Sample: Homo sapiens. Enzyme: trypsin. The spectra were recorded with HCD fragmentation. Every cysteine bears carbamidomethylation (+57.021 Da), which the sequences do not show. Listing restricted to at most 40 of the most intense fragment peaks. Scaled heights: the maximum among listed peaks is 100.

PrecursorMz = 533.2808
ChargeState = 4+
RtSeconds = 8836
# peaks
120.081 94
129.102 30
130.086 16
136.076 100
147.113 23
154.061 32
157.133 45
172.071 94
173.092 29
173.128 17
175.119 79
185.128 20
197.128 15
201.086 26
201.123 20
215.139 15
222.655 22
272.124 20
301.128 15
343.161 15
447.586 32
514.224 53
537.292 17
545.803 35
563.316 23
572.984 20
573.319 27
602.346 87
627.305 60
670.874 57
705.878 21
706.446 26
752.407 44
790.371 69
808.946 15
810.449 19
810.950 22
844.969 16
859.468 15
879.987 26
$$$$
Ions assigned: 175.119 [y1 +R], 222.655 [y3++ +LR], 545.803 [y8++], 602.346 [y9++ +L], 670.874 [y10++ +H], 447.586 [y10+++], 752.407 [y11++ +Y], 808.946 [y12++ +I], 563.316 [y13+++ +A], 879.987 [y14++ +A], 627.305 [b6], 790.371 [b7 +Y], 537.292 [y8-NH3++], 157.133 [internal AI-CO], 173.092 [internal AE-CO], 185.128 [internal AI], 201.086 [internal AE], 272.124 [internal AEA], 301.128 [internal YH], 343.161 [internal AEAA], 120.081 [imm. F], 136.076 [imm. Y]
Match: [Acetyl]-EAEAAIYHLQLFEELRR
Conf.: high, 90%
Monoisotopic mass: 2129.0906 Da | Mass error: +1.7 ppm | Share of listed intensity explained: 66% | Bonds covered: 9 of 16 | Species: Homo sapiens | Observed mass: 2129.094 Da | Stretches of unproven order: E1-E3, Q10-E14, L15-R16